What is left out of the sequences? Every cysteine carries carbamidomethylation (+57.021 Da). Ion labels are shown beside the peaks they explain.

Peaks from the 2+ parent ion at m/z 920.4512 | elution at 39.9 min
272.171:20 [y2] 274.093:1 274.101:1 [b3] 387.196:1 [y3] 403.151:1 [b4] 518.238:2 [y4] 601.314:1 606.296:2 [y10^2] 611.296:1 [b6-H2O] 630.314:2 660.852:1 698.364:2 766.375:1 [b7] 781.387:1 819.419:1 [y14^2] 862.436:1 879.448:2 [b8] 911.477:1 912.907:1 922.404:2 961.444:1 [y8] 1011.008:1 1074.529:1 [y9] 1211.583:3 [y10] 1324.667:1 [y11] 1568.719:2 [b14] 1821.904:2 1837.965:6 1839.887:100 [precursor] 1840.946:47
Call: SDAELLHLNLTDMDPR
Probability correct: 99%
Competing matches: none
Modifications: none
Molecular formula: C77H126N22O28S
Theoretical neutral mass: 1838.8833 Da
Intensity explained: 66%
Bond coverage: 10 of 15
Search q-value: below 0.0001
Protein match: histidine kinase (CCNA_01352, A0A0H3C728)
Position in protein: 371-386
Protein's organism: Caulobacter vibrioides

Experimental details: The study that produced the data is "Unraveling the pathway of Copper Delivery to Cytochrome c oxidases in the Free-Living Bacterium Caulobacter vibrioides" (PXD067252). Origin (species): Caulobacter vibrioides NA1000. Sample conditions: strain: NA1000; material: whole cells. Cleavage enzyme: trypsin. Run on timsTOF Pro.